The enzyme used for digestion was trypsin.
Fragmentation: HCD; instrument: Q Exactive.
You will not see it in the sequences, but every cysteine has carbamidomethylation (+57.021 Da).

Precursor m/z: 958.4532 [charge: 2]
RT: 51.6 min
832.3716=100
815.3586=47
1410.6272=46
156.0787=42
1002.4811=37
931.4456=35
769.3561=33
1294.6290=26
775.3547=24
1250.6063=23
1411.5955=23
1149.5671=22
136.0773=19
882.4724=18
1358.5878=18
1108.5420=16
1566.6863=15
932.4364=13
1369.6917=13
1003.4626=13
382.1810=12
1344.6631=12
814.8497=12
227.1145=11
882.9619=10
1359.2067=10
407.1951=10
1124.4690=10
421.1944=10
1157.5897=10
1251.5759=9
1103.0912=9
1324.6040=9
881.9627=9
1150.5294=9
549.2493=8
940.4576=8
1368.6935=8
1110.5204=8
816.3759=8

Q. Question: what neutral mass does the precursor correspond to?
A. Taking the proton mass 1.00728 off the m/z and then multiplying by 2 gives 1914.892 Da.

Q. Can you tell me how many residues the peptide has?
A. 18 residues long.

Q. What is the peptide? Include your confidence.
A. YSVGVCTFAVGPEQGGCK
Conf.: near certain

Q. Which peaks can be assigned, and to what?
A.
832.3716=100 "y8"
815.3586=47 "y8-NH3"
1410.6272=46 "y13"
156.0787=42 "?"
1002.4811=37 "y10"
931.4456=35 "y9"
769.3561=33 "?"
1294.6290=26 "?"
775.3547=24 "y7"
1250.6063=23 "y12"
1411.5955=23 "?"
1149.5671=22 "y11"
136.0773=19 "Imm-Y"
882.4724=18 "?"
1358.5878=18 "?"
1108.5420=16 "?"
1566.6863=15 "y15"
932.4364=13 "?"
1369.6917=13 "?"
1003.4626=13 "?"
382.1810=12 "?"
1344.6631=12 "?"
814.8497=12 "?"
227.1145=11 "?"
882.9619=10 "?"
1359.2067=10 "?"
407.1951=10 "b4"
1124.4690=10 "?"
421.1944=10 "y4"
1157.5897=10 "?"
1251.5759=9 "?"
1103.0912=9 "?"
1324.6040=9 "?"
881.9627=9 "?"
1150.5294=9 "?"
549.2493=8 "y5"
940.4576=8 "?"
1368.6935=8 "?"
1110.5204=8 "?"
816.3759=8 "?"

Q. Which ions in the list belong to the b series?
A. b4.

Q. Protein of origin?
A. Cation-independent mannose-6-phosphate receptor (IGF2R, P11717), residues 1834 to 1851.